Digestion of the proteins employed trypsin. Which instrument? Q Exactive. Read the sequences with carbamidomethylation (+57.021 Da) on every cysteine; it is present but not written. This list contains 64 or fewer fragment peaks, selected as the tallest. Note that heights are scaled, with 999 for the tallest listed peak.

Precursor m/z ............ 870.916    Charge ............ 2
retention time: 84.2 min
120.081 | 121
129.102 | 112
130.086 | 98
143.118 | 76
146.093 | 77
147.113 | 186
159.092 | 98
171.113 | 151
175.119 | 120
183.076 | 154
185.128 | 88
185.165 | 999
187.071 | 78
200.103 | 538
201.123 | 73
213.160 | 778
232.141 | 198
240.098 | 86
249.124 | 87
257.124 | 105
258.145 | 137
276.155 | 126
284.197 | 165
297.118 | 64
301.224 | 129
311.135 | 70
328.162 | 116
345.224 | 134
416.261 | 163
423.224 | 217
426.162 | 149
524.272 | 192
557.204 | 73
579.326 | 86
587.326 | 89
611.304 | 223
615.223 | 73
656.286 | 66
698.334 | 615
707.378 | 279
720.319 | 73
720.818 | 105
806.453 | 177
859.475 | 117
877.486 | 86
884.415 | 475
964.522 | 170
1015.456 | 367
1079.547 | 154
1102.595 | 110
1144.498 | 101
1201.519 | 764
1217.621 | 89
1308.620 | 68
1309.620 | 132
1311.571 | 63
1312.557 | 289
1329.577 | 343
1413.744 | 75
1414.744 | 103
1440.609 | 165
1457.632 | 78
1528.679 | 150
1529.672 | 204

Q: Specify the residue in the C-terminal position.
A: K = lysine.

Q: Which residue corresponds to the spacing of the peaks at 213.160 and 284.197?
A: The spacing comes out at 71.037. That corresponds to alanine (A), residue mass 71.037.

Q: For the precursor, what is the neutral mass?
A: 1739.817 Da, i.e. (m/z − 1.00728) × 2.

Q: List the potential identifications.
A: VIAQQGEMWSSTFEK
Assignment confidence: 0.99

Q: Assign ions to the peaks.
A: 147.113 is y1; 276.155 is y2; 423.224 is y3; 524.272 is y4; 611.304 is y5; 698.334 is y6; 884.415 is y7; 1015.456 is y8; 1144.498 is y9; 1201.519 is y10; 1329.577 is y11; 1457.632 is y12; 1528.679 is y13; 213.160 is b2; 284.197 is b3; 129.102 is y1-H2O; 130.086 is y1-NH3; 258.145 is y2-H2O; 1311.571 is y11-H2O; 1312.557 is y11-NH3; 656.286 is y11-H2O 2+; 1440.609 is y12-NH3; 720.319 is y12-H2O 2+; 579.326 is b6-H2O; 185.165 is a2; 185.128 is int. IA; 187.071 is int. GE; 200.103 is int. AQ; 249.124 is int. TF; 257.124 is int. QQ; 328.162 is int. AQQ; 120.081 is imm(F); 159.092 is imm(W); 720.818 is y12-H2O 2+ 13C; 1529.672 is y13 13C

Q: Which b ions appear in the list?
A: b2 and b3.

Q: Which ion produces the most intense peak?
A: Peak m/z 185.165 -> a2: the first 2 residues (VI), charge 1+, minus CO.

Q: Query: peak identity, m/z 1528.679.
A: m/z 1528.679: y13, the last 13 residues (AQQGEMWSSTFEK), charge 1+.

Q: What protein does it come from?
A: Starch-binding domain-containing protein 1 (stbd1, A0A8C4GWW7), residues 429 to 443.